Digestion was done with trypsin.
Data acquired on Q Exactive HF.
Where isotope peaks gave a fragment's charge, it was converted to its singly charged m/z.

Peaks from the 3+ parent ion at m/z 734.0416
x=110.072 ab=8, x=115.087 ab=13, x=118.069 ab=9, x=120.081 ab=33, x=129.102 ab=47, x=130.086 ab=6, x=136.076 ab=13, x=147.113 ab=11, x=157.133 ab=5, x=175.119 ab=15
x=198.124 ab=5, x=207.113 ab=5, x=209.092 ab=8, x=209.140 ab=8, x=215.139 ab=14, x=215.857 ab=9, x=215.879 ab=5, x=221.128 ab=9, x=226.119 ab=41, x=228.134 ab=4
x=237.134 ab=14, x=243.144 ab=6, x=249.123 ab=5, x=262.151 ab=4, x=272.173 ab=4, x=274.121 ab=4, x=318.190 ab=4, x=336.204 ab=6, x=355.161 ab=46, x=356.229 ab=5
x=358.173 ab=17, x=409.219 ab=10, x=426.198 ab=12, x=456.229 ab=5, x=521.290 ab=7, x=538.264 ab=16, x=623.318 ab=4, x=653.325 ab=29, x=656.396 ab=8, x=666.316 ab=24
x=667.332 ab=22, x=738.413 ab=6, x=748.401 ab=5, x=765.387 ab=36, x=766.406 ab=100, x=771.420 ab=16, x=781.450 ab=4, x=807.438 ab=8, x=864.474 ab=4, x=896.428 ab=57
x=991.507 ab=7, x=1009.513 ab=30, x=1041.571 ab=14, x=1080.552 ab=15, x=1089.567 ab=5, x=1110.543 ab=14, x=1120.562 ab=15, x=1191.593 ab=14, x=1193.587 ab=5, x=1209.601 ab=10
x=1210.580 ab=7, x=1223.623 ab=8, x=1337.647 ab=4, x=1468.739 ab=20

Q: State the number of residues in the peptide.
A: Residue count: 19.

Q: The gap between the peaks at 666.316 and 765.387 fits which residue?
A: A residue mass of 99.068, that of valine (V), matches the observed gap of 99.071.

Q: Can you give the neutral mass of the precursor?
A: Neutral mass = 3 × (m/z − 1.00728) = 2199.103 Da.

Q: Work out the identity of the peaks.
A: 766.41 [b7] | 896.43 [y7] | 355.16 [PQE internal] | 226.12 [PQ internal] | 765.39 [y6] | 120.08 [Imm-F] | 1009.51 [y8] | 653.33 [b6] | 666.32 [y5] | 538.26 [y4] | 1080.55 [y9] | 1120.56 [b10] | 175.12 [y1] | 237.13 [b2] | 1191.59 [b11] | 426.20 [PQEA internal] | 1209.60 [y10] | 409.22 [y3] | 110.07 [Imm-H] | 209.14 [a2] | 991.51 [b9] | 738.41 [a7] | 336.20 [b3] | 748.40 [b7-H2O] | 198.12 [PQ-CO internal] | 262.15 [y2] | 318.19 [b3-H2O] | 1337.65 [y11] | 228.13 [VQ internal]

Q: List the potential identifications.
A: HVVTTDLPQEALMVQEFSR
ID confidence: 99%